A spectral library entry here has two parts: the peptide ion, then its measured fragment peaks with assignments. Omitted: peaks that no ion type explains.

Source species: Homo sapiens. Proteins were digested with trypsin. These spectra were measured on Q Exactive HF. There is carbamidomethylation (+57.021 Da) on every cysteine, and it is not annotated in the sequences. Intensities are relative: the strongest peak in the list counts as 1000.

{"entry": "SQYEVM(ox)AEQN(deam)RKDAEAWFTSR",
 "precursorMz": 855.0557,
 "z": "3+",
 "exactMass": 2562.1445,
 "peakList": [[120.081, 354, "immonium F"], [136.076, 318, "immonium Y"], [175.120, 278, "y1"], [199.071, 109, "b2-NH3"], [216.098, 1000, "b2"], [379.162, 175, "b3"], [508.200, 124, "b4"], [683.849, 507, "y11 2+"], [741.363, 178, "y12 2+"], [767.387, 118, "y6"], [805.390, 184, "y13 2+"], [869.918, 162, "y14 2+"], [905.432, 366, "y15 2+"], [946.951, 370, "y16-CH4SO 2+"], [967.470, 211, "y8"], [978.949, 356, "y16 2+"], [996.485, 321, "y17-CH4SO 2+"], [1028.486, 324, "y17 2+"], [1061.006, 343, "y18-CH4SO 2+"], [1082.490, 115, "y9"], [1093.010, 272, "y18 2+"], [1142.540, 504, "y19-CH4SO 2+"], [1174.539, 471, "y19 2+"]]}
How sure: confident